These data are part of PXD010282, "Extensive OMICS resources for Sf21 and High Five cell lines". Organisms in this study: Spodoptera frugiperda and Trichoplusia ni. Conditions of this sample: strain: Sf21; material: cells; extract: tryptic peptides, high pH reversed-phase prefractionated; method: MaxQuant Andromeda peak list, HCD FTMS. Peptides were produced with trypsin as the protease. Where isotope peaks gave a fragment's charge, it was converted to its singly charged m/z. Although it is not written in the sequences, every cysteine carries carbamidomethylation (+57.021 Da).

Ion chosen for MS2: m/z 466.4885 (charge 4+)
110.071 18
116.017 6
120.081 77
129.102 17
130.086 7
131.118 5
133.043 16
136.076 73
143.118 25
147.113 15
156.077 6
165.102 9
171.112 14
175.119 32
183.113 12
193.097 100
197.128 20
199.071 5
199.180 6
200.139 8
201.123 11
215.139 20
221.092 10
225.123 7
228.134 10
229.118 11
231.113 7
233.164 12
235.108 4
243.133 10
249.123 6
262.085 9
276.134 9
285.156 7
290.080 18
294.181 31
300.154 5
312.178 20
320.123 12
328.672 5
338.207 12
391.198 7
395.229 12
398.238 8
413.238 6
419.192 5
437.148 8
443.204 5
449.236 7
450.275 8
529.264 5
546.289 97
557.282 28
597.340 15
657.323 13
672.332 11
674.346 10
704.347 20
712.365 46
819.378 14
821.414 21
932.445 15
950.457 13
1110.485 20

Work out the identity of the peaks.
m/z 175.119: y1 +R
m/z 312.178: y2 +H
m/z 449.236: y3 +H
m/z 225.123: y3++
m/z 546.289: y4 +P
m/z 674.346: y5 +Q
m/z 821.414: y6 +F
m/z 950.457: y7 +E
m/z 1110.485: y8 +C
m/z 243.133: b2 +EL
m/z 413.238: b4 +LG
m/z 529.264: y4-NH3
m/z 657.323: y5-NH3
m/z 932.445: y7-H2O
m/z 338.207: b3-H2O
m/z 395.229: b4-H2O
m/z 215.139: a2
m/z 285.156: internal-GLN
m/z 398.238: internal-LGLN
m/z 437.148: internal-CEF
m/z 110.071: immonium H
m/z 120.081: immonium F
m/z 133.043: immonium C(cam)

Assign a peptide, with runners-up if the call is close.
ELLGLNLCEFQPHHR [firm]

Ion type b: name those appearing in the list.
b2 and b4.

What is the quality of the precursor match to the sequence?
Computed m/z 466.4887, giving -0.5 ppm error.